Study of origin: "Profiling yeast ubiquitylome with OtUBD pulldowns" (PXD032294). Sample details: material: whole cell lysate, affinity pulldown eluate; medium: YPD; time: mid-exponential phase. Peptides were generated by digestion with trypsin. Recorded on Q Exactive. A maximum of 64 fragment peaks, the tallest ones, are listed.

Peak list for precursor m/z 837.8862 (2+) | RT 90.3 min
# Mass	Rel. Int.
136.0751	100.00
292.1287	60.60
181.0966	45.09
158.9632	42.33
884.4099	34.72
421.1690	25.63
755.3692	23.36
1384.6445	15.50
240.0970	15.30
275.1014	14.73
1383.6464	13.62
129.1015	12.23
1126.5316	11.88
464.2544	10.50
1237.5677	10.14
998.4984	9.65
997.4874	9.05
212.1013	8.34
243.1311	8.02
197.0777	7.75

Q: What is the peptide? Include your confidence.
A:
1) YQEQELEYQSMVK: 99%

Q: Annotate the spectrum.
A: y(1)-H2O 129.1015; imm(Y) 136.0751; EL internal 243.1311; b(2)-NH3 275.1014; b(2) 292.1287; b(3) 421.1690; y(4) 464.2544; y(6) 755.3692; y(7) 884.4099; y(8) 997.4874; y(8) M+1 998.4984; y(9) 1126.5316; y(10)-NH3 1237.5677; y(11) 1383.6464; y(11) M+1 1384.6445

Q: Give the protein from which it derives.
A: Vacuolar ATPase assembly integral membrane protein VPH2 (VPH2, P32341), residues 96 to 108.

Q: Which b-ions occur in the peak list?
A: b2 and b3.

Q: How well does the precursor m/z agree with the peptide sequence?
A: The deviation from the calculated m/z of 837.8876 is -1.7 ppm.

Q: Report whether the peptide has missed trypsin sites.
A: It has none.